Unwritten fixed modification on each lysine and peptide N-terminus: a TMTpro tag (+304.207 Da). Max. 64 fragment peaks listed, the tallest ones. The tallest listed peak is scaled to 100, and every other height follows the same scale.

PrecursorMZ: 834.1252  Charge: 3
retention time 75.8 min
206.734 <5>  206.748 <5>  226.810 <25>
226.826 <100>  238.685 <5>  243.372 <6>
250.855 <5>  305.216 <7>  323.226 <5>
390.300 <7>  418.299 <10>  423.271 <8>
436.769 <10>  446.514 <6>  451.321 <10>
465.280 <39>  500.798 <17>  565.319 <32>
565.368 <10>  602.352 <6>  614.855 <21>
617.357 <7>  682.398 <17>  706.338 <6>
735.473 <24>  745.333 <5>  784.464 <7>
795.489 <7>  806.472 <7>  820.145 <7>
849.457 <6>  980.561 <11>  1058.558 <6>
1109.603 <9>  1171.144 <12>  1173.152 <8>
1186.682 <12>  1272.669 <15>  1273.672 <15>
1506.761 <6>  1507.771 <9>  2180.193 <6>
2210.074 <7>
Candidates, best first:
1. LFLGHGAEVYEGQIIGIHSR (confidence 99%)
Modifications: only the fixed ones
Chemical formula: C108[13C]7H179N29[15N]2O31
Matched intensity: 46%
Order not shown by the fragments: L3-G4, G12-Q13, I15-R20
Assignments: y6 682.398; y7 795.489; y9 980.561; y10 1109.603; y11 1272.669; b1 418.299; b2 565.368; b4 735.473; b5²⁺ 436.769; b6²⁺ 465.280; b7²⁺ 500.798; b8²⁺ 565.319; b9²⁺ 614.855; a1 390.300; intact tag 305.216; y11 13C 1273.672

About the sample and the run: For digestion, trypsin was used. Analysis was carried out on Orbitrap Fusion Lumos.